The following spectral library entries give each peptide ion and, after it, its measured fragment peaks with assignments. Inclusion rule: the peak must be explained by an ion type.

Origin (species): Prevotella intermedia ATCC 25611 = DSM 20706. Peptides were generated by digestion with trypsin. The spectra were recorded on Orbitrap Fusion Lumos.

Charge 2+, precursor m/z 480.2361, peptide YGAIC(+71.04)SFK
136.076|100 <imm(Y)>;
796.401|37 <y_7>;
555.259|21 <y_4>;
221.092|21 <b_2>;
86.096|12 <imm(L/I)>;
739.380|12 <y_6>;
147.113|11 <y_1>;
381.213|10 <y_3>;
668.344|10 <y_5>;
129.102|9 <y_1-H2O>;
193.097|8 <a_2>;
292.129|7 <b_3>;
130.086|6 <y_1-NH3>;
294.181|6 <y_2>;
120.080|4 <imm(F)>;
84.080|4 <imm(K-NH3)>;
157.133|3 <internal AI-CO>;
244.075|2 <internal C(+71.04)S-H2O>;
391.143|2 <internal C(+71.04)SF-H2O>;
242.150|2 <internal GAI>;
262.086|2 <internal C(+71.04)S>;
409.154|1 <internal C(+71.04)SF>;
288.138|1 <internal IC(+71.04)>;
778.388|1 <y_7-H2O>;
416.197|1 <internal GAIC(+71.04)>;
276.171|1 <y_2-H2O>;
185.128|1 <internal AI>
Estimated confidence: good, 90%

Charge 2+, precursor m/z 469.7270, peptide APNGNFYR
770.357|100 <y_6>;
656.315|45 <y_5>;
175.118|44 <y_1>;
136.075|41 <imm(Y)>;
434.208|40 <y_7^2+>;
120.080|38 <imm(F)>;
141.102|38 <a_2>;
753.330|20 <y_6-NH3>;
425.696|17 <y_7-NH3^2+>;
169.097|14 <b_2>;
485.250|14 <y_3>;
338.182|13 <y_2>;
867.409|11 <y_7>;
87.055|10 <imm(N)>;
158.092|9 <y_1-NH3>;
599.293|9 <y_4>;
112.086|7 <imm(R-NH3)>
Estimated confidence: firm, 99%